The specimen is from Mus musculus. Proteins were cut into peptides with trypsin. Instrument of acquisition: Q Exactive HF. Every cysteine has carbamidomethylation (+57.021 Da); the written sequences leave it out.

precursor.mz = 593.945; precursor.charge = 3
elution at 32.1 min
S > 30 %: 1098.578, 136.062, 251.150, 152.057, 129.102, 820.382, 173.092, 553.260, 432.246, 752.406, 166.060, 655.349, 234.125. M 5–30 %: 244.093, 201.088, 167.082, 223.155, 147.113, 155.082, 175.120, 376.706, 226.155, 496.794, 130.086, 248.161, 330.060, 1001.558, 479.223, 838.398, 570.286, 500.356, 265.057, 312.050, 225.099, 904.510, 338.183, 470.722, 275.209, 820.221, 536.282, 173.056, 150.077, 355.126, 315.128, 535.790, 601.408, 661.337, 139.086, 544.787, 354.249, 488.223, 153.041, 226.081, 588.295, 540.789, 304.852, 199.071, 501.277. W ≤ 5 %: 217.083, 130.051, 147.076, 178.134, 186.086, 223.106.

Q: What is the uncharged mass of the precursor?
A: In daltons, 1778.813, from (m/z − 1.00728) × 3.

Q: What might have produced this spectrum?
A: AEDGAAPS[Phospho]PSSETPKKK [98%]

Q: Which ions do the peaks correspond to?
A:
  129.102 y1-H2O
  130.086 y1-NH3
  147.113 y1
  173.092 a2
  201.088 b2
  275.209 y2
  355.126 b4-H2O
  500.356 y4
  501.277 y9^2
  535.790 y10-H3PO4^2
  601.408 y5
  655.349 y13-H3PO4^2
  904.510 y8
  1001.558 y9

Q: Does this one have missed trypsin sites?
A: Cleavage was missed after K15 and K16, for a total of 2.

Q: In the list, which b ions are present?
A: b2.

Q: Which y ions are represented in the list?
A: y1, y2, y4, y5, y8 and y9.

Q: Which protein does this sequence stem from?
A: Myristoylated alanine-rich C-kinase substrate (Marcks, P26645), residues 131 to 147.